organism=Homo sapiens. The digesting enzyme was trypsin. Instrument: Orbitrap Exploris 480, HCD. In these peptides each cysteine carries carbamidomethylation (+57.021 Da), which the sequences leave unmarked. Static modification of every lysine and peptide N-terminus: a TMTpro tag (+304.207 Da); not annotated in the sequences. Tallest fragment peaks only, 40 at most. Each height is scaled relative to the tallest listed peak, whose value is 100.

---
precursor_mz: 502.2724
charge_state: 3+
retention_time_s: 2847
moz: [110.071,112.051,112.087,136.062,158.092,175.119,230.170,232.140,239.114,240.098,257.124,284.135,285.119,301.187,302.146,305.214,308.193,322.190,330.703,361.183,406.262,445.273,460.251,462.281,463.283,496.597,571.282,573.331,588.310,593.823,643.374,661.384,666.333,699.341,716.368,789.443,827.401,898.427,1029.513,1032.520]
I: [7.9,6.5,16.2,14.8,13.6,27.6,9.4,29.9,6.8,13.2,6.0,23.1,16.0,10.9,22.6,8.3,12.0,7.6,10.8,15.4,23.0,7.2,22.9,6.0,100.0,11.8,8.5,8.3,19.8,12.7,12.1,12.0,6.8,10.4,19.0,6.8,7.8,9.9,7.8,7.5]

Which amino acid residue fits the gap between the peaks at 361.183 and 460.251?
That is a gap of 99.068, so it matches valine (V) (residue mass 99.068).

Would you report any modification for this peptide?
No, none to report.

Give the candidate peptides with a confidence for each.
1. TGPTQQQVEGR (99%)

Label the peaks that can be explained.
463.283 → b2
232.140 → y2
175.119 → y1
406.262 → b1
460.251 → y4
588.310 → y5
716.368 → y6
112.087 → imm R-NH3
361.183 → y3
158.092 → y1-NH3
643.374 → b4-H2O
661.384 → b4
496.597 → p-NH3³⁺
699.341 → y6-NH3
571.282 → y5-NH3
305.214 → intact tag
827.401 → y7-NH3
445.273 → b2-H2O
789.443 → b5
257.124 → QQ internal

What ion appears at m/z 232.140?
m/z 232.140 represents y2, namely the last 2 residues (GR), charge 1+.

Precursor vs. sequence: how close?
That is an error of -0.8 ppm, since the calculated m/z is 502.2728.